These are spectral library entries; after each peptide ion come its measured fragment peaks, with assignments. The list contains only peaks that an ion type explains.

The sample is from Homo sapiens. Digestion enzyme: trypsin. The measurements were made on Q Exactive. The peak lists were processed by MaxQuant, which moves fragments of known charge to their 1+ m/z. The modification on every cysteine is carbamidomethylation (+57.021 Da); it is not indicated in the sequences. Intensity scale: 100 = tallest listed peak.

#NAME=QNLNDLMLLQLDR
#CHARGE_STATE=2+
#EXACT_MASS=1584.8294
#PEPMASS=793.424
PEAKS
101.071 = 20.0 <a_1>
175.118 = 97.5 <y_1>
225.097 = 31.9 <b_2-H2O>
226.081 = 30.7 <b_2-NH3>
243.109 = 31.7 <b_2>
531.284 = 32.8 <y_4>
568.236 = 58.7 <b_5-NH3>
644.368 = 64.0 <y_5>
757.456 = 100.0 <y_6>
784.418 = 27.5 <prec-H2O++>
888.489 = 82.2 <y_7>
1001.580 = 56.6 <y_8>
1116.595 = 19.8 <y_9>
1230.638 = 91.1 <y_10>
1343.722 = 22.6 <y_11>
END
Certainty: very high, 99%

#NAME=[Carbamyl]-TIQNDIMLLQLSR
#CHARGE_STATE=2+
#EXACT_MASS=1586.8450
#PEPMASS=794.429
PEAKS
101.071 = 16.7 <immonium Q>
145.060 = 8.2 <b_1>
158.092 = 3.6 <y_1-NH3>
175.118 = 16.9 <y_1>
240.133 = 27.7 <b_2-H2O>
242.148 = 26.2 <int(IQ)>
243.107 = 8.3 <int(QN)>
245.129 = 2.3 <int(IM)>
258.143 = 7.1 <b_2>
262.150 = 24.0 <y_2>
343.158 = 3.6 <int(NDI)>
355.232 = 4.2 <int(LLQ)>
358.133 = 17.4 <int(QND)>
358.207 = 4.3 <a_3>
375.234 = 16.9 <y_3>
386.205 = 3.5 <b_3>
471.218 = 10.3 <int(IQND)>
474.198 = 2.0 <int(NDIM)>
486.274 = 3.5 <int(MLLQ)>
503.289 = 46.9 <y_4>
598.245 = 3.3 <b_5-NH3>
615.270 = 19.9 <b_5>
616.373 = 44.1 <y_5>
728.353 = 9.8 <b_6>
729.458 = 50.4 <y_6>
860.497 = 100.0 <y_7>
973.577 = 52.5 <y_8>
1088.605 = 39.9 <y_9>
1185.624 = 3.4 <y_10-NH3>
1202.647 = 84.6 <y_10>
1312.692 = 21.6 <y_11-H2O>
1330.707 = 29.6 <y_11>
END
Certainty: high, 90%